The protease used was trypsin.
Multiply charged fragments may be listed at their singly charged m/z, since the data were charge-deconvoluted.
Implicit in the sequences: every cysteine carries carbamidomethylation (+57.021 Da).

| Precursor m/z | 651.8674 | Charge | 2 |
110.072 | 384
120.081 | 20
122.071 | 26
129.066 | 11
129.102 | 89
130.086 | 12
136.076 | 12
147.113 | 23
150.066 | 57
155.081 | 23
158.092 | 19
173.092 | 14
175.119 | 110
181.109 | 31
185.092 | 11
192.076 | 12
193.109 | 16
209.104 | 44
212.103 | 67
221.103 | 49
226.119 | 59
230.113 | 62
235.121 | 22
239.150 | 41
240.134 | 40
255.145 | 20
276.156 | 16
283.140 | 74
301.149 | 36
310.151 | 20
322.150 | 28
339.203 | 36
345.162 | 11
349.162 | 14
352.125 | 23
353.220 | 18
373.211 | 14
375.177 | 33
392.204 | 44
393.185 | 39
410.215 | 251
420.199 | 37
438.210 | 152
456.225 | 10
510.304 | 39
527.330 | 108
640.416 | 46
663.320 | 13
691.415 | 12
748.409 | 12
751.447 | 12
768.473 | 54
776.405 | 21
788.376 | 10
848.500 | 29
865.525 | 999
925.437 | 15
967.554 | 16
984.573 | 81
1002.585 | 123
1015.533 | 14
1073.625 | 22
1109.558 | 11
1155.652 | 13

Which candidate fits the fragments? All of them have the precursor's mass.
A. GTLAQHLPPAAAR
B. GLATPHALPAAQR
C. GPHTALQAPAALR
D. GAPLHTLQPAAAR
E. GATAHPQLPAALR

Answer: E, GATAHPQLPAALR.

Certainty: almost certain, 99%
Explained peaks: y1 (175.12), y5 (527.33), y6 (640.42), y7 (768.47), y8 (865.53), y9 (1002.59), y10 (1073.63), b2 (129.07), b3 (230.11), b4 (301.15), b5 (438.21), b7 (663.32), b8 (776.41), b11 (1015.53), y1-NH3 (158.09), y5-NH3 (510.30), y7-NH3 (751.45), y8-NH3 (848.50), b3-H2O (212.10), b4-H2O (283.14), b5-H2O (420.20), a5 (410.22), a8 (748.41), int(AT-H2O) (155.08), int(AT) (173.09), int(AH-CO) (181.11), int(AH) (209.10), int(PQ) (226.12), int(HP) (235.12), int(PAA) (240.13), int(TAH) (310.15), int(PQL) (339.20), int(LPAA) (353.22), imm H (110.07)